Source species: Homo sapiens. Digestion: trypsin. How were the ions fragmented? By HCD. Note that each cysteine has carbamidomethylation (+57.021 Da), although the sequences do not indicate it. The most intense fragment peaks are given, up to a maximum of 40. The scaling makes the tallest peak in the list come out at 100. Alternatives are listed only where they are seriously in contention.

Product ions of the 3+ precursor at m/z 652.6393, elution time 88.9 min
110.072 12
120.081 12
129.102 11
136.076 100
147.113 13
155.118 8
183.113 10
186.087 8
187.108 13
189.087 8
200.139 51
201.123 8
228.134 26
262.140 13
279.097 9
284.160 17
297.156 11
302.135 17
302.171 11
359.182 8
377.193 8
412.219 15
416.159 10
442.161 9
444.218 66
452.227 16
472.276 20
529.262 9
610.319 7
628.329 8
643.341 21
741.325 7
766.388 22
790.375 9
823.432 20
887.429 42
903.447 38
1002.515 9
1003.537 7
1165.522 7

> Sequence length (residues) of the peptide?
17 residues.

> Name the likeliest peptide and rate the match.
NLSVDVYYDPM(ox)GNPLDK
Estimated confidence: confident
Lower-ranked matches: none found

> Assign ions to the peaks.
y_1: 147.113
y_2: 262.140
y_4: 472.276
y_6: 643.341
y_7: 790.375
y_8: 887.429
y_8²⁺: 444.218
y_10: 1165.522
b_2: 228.134
b_5: 529.262
b_6: 628.329
y_1-H2O: 129.102
y_8-CH4SO: 823.432
y_8-CH4SO²⁺: 412.219
b_3-H2O: 297.156
b_6-H2O: 610.319
a_2: 200.139
int LS-H2O: 183.113
int SV: 187.108
int LS: 201.123
int YD: 279.097
int SVD: 302.135
int PM(ox)GN: 416.159
int YYD: 442.161
immonium Y: 136.076

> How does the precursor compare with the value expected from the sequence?
Against the calculated m/z of 652.6400, the error is -1.1 ppm.

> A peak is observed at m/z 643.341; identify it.
That's y_6 at m/z 643.341, in other words the last 6 residues (GNPLDK), charge 1+.